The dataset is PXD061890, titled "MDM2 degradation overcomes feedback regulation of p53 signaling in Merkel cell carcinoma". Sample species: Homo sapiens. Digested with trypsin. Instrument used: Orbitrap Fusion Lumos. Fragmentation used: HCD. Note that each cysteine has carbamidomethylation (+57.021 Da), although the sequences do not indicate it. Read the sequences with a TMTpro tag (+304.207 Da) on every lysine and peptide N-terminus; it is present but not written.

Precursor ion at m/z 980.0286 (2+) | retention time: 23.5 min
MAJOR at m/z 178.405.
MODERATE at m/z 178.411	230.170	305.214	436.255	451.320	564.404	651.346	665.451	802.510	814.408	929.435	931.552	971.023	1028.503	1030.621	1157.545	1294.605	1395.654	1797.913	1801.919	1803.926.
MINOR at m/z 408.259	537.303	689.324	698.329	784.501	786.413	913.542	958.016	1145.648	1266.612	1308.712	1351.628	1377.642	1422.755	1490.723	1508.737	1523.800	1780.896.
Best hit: MTNYDVEHTIK
Estimated confidence: 0.99
Mods: only the fixed ones
Formula: C74[13C]14H141N17[15N]4O26S
Theoretical neutral mass: 1958.0428 Da
Mass error: -0.1 ppm
Protein: Annexin A6 (ANXA6, P08133)
Order not fixed by the main ion series: none
Peak assignments: 305.214 -> cleaved tag, 408.259 -> a1, 436.255 -> b1, 451.320 -> y1, 537.303 -> b2, 564.404 -> y2, 651.346 -> b3, 665.451 -> y3, 689.324 -> b9-H2O²⁺, 698.329 -> b9²⁺, 784.501 -> y4-H2O, 786.413 -> a4, 802.510 -> y4, 814.408 -> b4, 913.542 -> y5-H2O, 929.435 -> b5, 931.552 -> y5, 971.023 -> precursor-H2O²⁺, 1028.503 -> b6, 1030.621 -> y6, 1145.648 -> y7, 1157.545 -> b7, 1266.612 -> a8, 1294.605 -> b8, 1308.712 -> y8, 1377.642 -> b9-H2O, 1395.654 -> b9, 1422.755 -> y9, 1490.723 -> b10-H2O, 1508.737 -> b10, 1523.800 -> y10